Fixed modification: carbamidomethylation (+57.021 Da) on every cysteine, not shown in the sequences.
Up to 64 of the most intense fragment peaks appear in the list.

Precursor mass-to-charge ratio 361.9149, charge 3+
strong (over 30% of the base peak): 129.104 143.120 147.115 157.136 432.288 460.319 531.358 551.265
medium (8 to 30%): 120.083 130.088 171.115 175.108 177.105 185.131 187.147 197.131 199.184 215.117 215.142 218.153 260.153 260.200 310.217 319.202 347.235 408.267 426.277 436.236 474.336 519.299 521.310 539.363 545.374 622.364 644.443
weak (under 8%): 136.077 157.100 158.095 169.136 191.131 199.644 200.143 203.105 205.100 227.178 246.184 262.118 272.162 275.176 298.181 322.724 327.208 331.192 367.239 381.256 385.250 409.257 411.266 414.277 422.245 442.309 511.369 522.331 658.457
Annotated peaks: 147.12 [y1 +K] | 218.15 [y2 +A] | 319.20 [y3 +T] | 432.29 [y4 +L] | 545.37 [y5 +L] | 658.46 [y6 +I] | 327.21 [b3 +KTP] | 426.28 [b4 +V] | 539.36 [b5 +I] | 129.10 [y1-H2O] | 130.09 [y1-NH3] | 200.14 [y2-H2O] | 414.28 [y4-H2O] | 408.27 [b4-H2O] | 522.33 [b5-NH3] | 511.37 [a5] | 298.18 [int. TPV] | 310.22 [int. PVI] | 411.27 [int. TPVI]
Putative peptide: KTPVILLTAK (99%)
PTMs: none | Molecular formula: C51H94N12O13 | Mass error: +15.2 ppm | Matched intensity: 33% | Backbone bonds with an ion: 7 of 9 | Stretches of unproven order: K1-P3

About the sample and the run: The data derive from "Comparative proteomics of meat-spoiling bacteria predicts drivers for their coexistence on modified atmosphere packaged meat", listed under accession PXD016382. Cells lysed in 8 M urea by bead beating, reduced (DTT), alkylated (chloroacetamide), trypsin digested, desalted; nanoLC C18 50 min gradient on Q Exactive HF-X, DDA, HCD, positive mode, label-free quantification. Sample conditions: material: bacterial cells; medium: meat simulation medium; time: exponential growth phase. The peptides come from proteins digested with trypsin. Precursors were fragmented using HCD; instrument: Q Exactive HF-X.